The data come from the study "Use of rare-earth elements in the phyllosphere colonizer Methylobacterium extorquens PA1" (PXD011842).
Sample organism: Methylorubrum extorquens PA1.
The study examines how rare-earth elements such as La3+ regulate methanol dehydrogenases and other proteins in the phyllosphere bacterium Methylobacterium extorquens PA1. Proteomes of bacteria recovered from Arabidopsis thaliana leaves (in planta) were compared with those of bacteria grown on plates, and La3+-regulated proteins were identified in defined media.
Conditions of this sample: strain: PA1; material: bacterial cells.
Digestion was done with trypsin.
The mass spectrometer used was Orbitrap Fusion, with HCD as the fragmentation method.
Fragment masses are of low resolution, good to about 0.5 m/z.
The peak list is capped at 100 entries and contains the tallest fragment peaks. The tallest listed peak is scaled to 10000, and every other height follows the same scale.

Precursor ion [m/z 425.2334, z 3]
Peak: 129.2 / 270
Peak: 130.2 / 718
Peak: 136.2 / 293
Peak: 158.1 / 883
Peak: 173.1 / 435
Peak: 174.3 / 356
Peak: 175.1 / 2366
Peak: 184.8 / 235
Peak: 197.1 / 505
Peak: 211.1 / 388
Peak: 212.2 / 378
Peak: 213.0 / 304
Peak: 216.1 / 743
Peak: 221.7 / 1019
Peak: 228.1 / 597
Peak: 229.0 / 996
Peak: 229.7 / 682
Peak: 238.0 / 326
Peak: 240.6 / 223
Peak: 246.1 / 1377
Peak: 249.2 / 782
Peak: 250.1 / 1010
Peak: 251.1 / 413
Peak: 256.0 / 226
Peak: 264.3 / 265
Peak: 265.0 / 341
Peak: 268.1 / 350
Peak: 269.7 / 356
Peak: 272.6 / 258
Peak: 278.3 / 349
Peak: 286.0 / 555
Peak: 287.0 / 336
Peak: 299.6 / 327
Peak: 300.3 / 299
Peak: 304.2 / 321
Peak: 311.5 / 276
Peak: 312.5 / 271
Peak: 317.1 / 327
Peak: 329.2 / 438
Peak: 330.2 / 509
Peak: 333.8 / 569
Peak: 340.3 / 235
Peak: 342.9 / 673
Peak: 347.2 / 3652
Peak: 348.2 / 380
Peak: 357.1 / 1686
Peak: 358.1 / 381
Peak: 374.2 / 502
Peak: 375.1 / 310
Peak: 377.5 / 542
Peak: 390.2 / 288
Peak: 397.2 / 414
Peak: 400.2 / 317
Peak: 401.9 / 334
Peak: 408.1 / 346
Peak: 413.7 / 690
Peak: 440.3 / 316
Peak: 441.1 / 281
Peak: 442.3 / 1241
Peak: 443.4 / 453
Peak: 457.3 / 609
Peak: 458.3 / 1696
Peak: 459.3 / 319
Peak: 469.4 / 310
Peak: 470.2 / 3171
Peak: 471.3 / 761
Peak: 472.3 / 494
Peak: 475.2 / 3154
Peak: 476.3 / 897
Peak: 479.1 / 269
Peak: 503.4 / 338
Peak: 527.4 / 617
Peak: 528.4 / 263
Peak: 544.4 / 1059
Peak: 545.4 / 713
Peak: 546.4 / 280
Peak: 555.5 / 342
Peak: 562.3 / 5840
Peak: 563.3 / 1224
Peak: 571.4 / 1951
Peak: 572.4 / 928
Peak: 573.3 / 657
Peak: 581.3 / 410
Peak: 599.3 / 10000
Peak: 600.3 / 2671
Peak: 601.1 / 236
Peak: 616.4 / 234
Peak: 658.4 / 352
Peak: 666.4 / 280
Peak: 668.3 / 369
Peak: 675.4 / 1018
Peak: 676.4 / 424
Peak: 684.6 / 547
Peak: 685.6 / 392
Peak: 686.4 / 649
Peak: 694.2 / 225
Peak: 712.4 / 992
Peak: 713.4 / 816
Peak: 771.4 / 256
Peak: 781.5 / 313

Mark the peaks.
y1	175.1
y2	246.1
y3	347.2
y4	475.2
y5	562.3
y6	675.4
b3	357.1
b4	470.2
b5	599.3
b6	712.4
y1-17	158.1
y4-17	458.3
a4	442.3
b3 isotope	358.1
b4 isotope	471.3
y4 isotope	476.3
y5 isotope	563.3
b5 isotope	600.3
y6 isotope	676.4

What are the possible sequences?
AREIELSQTAR
How sure: very strong

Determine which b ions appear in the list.
b3, b4, b5 and b6.

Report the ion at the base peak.
For m/z 599.3, the assignment is b5: the first 5 residues (AREIE), charge 1+.